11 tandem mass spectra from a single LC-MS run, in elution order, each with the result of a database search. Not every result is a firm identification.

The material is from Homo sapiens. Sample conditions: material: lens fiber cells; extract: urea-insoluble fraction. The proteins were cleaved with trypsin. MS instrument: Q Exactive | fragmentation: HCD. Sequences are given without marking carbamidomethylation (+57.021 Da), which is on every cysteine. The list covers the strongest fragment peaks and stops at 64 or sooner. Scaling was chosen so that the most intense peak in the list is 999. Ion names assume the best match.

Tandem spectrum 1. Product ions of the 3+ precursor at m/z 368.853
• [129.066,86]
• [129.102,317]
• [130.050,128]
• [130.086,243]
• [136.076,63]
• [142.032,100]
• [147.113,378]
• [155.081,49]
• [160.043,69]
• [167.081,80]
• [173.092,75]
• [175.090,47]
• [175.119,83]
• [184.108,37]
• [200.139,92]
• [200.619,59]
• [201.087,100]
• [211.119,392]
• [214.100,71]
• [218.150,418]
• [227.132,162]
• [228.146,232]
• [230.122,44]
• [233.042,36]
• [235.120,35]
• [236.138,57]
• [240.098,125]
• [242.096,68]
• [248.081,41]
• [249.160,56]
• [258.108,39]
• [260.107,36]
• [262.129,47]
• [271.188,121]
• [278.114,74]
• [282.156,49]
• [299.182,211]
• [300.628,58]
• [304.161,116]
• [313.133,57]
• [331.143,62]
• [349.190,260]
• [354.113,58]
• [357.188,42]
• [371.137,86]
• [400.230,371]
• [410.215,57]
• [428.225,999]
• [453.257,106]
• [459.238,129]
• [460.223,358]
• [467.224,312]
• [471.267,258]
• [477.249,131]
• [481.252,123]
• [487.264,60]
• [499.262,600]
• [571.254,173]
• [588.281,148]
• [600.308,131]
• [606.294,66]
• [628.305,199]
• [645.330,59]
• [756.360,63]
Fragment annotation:
147.113 y1
218.150 y2
349.190 y3
477.249 y4
606.294 y5
228.146 b2
299.182 b3
428.225 b4
499.262 b5
628.305 b6
756.360 b7
129.102 y1-H2O
130.086 y1-NH3
200.139 y2-H2O
459.238 y4-H2O
460.223 y4-NH3
588.281 y5-H2O
211.119 b2-NH3
282.156 b3-NH3
410.215 b4-H2O
481.252 b5-H2O
271.188 a3
400.230 a4
471.267 a5
600.308 a6
173.092 AE-CO internal
201.087 AE internal
240.098 EQ-H2O internal
258.108 EQ internal
260.107 QM internal
331.143 QMA internal
357.188 RAE internal
Hits:
1) ARAEAEQMAK, near certain
Modifications: none | Matched intensity: 73% | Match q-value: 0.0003

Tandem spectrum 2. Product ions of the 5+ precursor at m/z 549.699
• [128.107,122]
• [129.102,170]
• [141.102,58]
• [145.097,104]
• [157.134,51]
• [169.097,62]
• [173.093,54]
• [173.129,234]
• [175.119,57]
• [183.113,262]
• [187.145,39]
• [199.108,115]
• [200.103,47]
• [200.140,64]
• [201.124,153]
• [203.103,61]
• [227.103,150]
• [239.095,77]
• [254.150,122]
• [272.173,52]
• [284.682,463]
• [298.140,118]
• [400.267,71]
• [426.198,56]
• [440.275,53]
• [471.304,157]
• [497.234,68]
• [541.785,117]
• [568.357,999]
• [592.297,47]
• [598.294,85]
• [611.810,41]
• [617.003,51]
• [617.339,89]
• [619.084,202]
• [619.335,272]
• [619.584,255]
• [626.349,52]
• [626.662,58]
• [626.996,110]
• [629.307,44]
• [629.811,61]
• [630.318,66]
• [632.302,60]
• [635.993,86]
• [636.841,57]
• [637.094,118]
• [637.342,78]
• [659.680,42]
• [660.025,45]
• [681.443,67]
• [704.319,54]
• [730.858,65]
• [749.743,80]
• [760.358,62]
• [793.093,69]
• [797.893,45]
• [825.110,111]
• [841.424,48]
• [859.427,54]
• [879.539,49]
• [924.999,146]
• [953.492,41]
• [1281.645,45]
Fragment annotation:
175.119 y1
272.173 y2
400.267 y3
471.304 y4
568.357 y5
284.682 y5 2+
681.443 y6
879.539 y8
440.275 y8 2+
924.999 y17 2+
617.003 y17 3+
749.743 y21 3+
201.124 b2
825.110 b24 3+
183.113 b2-H2O
254.150 b3-H2O
173.129 a2
141.102 AP-CO internal
145.097 TA-CO internal
169.097 AP internal
173.093 TA internal
199.108 PT internal
200.103 AQ internal
200.140 AK internal
227.103 PE internal
298.140 APE internal
426.198 PEAQ internal
497.234 PEAQA internal
598.294 PSAARD internal
617.339 y17 3+ 13C
Hits:
1) VTAPEAQAKPSAARDKDEPTLPAKPR, very likely
Modifications: none | Matched intensity: 60% | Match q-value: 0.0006

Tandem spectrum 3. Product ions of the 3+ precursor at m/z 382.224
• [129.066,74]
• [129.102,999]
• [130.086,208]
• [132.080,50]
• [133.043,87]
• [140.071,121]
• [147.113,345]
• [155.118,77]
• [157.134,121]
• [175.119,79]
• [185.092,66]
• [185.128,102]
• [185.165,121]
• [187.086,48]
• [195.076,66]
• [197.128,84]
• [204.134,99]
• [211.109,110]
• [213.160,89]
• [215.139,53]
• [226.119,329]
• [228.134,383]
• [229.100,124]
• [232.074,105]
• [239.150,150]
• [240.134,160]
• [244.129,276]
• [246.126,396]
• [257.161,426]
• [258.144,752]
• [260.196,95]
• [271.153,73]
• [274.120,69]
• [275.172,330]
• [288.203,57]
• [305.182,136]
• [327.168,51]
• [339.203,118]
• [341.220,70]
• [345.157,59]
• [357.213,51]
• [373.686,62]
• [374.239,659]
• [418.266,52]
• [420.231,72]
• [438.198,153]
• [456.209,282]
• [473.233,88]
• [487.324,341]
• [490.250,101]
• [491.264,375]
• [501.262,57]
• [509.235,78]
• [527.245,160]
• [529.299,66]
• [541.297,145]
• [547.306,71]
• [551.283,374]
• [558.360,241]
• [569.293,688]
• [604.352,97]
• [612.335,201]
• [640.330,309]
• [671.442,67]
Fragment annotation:
147.113 y1
275.172 y2
374.239 y3
487.324 y4
558.360 y5
671.442 y6
129.102 y1-H2O
130.086 y1-NH3
257.161 y2-H2O
258.144 y2-NH3
357.213 y3-NH3
456.209 b4-H2O
229.100 b4-NH3 2+
569.293 b5-H2O
640.330 b6-H2O
491.264 b9-NH3 2+
341.220 IVQ internal
Hits:
1) ETDKIAIVQK, near certain
Modifications: none | Matched intensity: 52% | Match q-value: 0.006

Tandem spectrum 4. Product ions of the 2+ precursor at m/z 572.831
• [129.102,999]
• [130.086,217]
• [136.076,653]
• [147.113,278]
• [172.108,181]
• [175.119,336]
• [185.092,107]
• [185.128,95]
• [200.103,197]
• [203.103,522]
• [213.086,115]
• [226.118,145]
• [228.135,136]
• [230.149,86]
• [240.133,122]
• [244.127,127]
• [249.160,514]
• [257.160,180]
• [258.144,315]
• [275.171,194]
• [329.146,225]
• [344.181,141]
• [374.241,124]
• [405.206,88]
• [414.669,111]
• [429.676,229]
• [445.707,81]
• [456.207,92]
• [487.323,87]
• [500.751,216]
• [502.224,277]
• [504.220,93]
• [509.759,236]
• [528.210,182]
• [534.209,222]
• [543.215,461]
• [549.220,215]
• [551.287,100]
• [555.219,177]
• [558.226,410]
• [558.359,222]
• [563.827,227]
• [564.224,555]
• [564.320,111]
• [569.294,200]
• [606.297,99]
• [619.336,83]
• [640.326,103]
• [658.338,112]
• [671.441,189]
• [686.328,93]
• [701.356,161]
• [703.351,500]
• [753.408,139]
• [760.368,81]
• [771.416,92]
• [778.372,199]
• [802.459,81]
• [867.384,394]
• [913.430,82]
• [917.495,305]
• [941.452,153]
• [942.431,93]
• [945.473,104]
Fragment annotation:
147.113 y1
275.171 y2
374.241 y3
487.323 y4
558.359 y5
671.441 y6
658.338 b6
771.416 b7
129.102 y1-H2O
130.086 y1-NH3
257.160 y2-H2O
258.144 y2-NH3
213.086 b2-H2O
456.207 b4-H2O
569.294 b5-H2O
640.326 b6-H2O
753.408 b7-H2O
203.103 a2
563.827 precursor-H2O 2+
564.320 precursor-NH3 2+
Hits:
1) ETDKIAIVQK, near certain
Modifications: none | Matched intensity: 33% | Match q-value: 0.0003

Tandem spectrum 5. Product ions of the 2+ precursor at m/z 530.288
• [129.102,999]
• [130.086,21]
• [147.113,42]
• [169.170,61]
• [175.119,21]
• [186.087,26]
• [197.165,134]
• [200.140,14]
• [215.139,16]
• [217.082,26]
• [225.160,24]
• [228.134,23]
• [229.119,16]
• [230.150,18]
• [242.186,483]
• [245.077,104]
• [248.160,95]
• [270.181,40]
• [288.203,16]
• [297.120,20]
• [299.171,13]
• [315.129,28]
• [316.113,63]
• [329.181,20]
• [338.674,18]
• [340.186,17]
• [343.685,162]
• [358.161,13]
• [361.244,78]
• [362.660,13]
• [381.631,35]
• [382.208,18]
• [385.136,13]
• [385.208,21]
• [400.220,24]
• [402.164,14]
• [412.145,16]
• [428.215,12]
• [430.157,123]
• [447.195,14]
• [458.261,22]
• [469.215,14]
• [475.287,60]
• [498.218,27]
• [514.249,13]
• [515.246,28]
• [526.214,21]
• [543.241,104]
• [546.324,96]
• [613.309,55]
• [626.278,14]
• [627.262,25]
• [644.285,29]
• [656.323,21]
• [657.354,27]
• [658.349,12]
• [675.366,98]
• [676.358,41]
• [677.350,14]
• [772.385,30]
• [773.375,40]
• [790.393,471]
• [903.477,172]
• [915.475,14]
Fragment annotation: no assignments
Hits: none found

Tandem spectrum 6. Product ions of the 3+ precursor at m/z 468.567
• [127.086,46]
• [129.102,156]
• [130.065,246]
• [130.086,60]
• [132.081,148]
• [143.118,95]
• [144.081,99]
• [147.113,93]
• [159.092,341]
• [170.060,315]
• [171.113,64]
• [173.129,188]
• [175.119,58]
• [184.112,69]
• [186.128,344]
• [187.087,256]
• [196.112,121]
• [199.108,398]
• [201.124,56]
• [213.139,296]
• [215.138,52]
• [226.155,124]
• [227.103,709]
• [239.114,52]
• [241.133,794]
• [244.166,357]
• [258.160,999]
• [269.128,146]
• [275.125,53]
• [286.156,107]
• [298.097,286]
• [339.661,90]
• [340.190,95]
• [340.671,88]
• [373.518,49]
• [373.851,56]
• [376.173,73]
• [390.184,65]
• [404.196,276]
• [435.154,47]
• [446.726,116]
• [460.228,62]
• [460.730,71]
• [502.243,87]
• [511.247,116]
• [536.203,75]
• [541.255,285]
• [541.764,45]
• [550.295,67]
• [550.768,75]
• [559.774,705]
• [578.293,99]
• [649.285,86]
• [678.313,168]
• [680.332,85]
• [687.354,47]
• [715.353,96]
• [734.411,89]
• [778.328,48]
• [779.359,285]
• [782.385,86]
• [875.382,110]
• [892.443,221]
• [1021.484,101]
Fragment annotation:
147.113 y1
244.166 y2
404.196 y3
541.255 y4
678.313 y5
339.661 y5 2+
779.359 y6
390.184 y6 2+
892.443 y7
446.726 y7 2+
1021.484 y8
511.247 y8 2+
559.774 y9 2+
373.518 y9 3+
286.156 b2
129.102 y1-H2O
130.086 y1-NH3
226.155 y2-H2O
502.243 y8-H2O 2+
550.768 y9-H2O 2+
258.160 a2
199.108 PE-CO internal
215.138 IT internal
227.103 PE internal
239.114 TH internal
275.125 HH internal
298.097 HC internal
376.173 THH internal
435.154 HHC internal
536.203 THHC internal
578.293 PEITH internal
715.353 PEITHH internal
159.092 imm(W)
373.851 y9 3+ 13C
Hits:
1) WVPEITHHCPK, near certain
Modifications: only the fixed ones | Matched intensity: 61% | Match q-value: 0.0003

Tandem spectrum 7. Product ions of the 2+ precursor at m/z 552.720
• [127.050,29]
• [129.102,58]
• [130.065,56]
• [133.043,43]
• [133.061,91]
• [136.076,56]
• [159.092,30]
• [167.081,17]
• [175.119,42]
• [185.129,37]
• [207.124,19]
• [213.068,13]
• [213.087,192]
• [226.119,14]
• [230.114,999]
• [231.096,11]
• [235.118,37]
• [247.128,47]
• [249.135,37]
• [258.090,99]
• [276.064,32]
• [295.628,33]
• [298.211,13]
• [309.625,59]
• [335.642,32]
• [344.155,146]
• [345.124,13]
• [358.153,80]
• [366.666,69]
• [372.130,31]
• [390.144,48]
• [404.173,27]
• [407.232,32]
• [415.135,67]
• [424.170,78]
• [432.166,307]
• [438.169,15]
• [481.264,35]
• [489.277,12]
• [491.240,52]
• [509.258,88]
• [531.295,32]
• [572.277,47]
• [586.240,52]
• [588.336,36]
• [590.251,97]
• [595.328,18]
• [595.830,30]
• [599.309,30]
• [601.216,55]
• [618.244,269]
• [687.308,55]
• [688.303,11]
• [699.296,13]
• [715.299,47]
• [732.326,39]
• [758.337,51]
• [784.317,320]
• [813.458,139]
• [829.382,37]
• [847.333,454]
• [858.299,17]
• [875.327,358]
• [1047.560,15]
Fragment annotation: no assignments
Hits: no reliable match

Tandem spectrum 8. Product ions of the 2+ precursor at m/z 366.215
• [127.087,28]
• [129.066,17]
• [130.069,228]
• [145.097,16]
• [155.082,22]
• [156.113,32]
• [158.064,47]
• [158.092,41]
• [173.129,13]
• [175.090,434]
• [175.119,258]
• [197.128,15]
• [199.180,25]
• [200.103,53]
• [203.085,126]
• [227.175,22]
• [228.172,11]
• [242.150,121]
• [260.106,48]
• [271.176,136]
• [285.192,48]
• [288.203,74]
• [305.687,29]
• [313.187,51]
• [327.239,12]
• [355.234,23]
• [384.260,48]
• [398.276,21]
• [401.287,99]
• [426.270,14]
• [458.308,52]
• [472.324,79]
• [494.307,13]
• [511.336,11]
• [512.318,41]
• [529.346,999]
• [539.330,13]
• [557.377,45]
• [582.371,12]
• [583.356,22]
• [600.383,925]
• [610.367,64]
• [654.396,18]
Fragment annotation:
175.119 y1
288.203 y2
401.287 y3
472.324 y4
529.346 y5
600.383 y6
203.085 b2
260.106 b3
158.092 y1-NH3
271.176 y2-NH3
384.260 y3-NH3
512.318 y5-NH3
583.356 y6-NH3
175.090 a2
129.066 AG internal
199.180 LL-CO internal
200.103 AGA internal
227.175 LL internal
242.150 GAL internal
313.187 AGAL internal
355.234 GALL internal
Hits:
1) MAGALLR, near certain
Modifications: none | Matched intensity: 83% | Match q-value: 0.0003

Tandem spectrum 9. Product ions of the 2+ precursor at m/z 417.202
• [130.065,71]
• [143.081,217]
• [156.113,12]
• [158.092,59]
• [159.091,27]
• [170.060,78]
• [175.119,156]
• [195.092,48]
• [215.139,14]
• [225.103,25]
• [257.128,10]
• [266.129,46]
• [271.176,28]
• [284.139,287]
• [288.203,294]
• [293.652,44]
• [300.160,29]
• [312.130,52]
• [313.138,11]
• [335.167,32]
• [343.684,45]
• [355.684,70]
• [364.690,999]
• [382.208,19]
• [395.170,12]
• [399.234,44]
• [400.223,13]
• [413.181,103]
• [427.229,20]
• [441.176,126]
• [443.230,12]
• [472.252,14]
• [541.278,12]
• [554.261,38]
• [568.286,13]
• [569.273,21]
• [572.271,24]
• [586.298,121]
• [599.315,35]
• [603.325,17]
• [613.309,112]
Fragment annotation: no assignments
Hits: unknown

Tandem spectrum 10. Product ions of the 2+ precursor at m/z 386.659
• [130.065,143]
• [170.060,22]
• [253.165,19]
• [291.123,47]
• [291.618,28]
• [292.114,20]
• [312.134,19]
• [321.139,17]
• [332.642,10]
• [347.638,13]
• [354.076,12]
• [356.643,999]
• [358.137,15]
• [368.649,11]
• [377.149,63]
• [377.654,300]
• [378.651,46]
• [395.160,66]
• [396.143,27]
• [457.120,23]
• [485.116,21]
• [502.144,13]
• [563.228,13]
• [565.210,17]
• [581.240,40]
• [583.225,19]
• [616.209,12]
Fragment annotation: no assignments
Hits: no peptide assigned

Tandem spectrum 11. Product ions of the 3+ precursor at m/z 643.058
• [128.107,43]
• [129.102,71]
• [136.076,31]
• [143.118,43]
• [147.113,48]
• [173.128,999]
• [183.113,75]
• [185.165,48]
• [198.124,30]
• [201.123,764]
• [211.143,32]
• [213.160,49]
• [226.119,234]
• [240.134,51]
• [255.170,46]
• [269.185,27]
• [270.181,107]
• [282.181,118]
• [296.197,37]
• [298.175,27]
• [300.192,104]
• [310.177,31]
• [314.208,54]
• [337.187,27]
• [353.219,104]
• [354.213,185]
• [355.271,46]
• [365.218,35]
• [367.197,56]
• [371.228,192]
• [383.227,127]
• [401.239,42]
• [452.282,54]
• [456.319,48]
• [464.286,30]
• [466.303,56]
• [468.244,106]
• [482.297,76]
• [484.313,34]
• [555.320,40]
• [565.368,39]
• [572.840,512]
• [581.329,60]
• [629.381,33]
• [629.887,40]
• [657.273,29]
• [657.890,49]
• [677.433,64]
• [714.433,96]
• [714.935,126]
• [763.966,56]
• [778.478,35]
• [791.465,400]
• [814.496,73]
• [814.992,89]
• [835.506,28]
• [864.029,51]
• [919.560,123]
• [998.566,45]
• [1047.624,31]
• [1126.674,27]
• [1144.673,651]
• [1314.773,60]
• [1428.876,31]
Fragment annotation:
147.113 y1
310.177 y2
367.197 y3
468.244 y4
581.329 y5
791.465 y7
919.560 y8
1047.624 y9
1144.673 y10
572.840 y10 2+
629.381 y11 2+
1314.773 y12
657.890 y12 2+
714.433 y13 2+
763.966 y14 2+
814.496 y15 2+
864.029 y16 2+
201.123 b2
300.192 b3
401.239 b4
129.102 y1-H2O
183.113 b2-H2O
282.181 b3-H2O
383.227 b4-H2O
482.297 b5-H2O
173.128 a2
185.165 LV-CO internal
198.124 PQ-CO internal
211.143 IP internal
213.160 LV internal
226.119 PQ internal
270.181 VLG internal
296.197 LVT-H2O internal
314.208 LVT internal
354.213 PQK internal
371.228 TVLG internal
677.433 PQKPII internal
136.076 imm(Y)
629.887 y11 2+ 13C
714.935 y13 2+ 13C
814.992 y15 2+ 13C
Hits:
1) SLVTVLGIPQKPIITGYK, near certain
Modifications: none | Matched intensity: 87% | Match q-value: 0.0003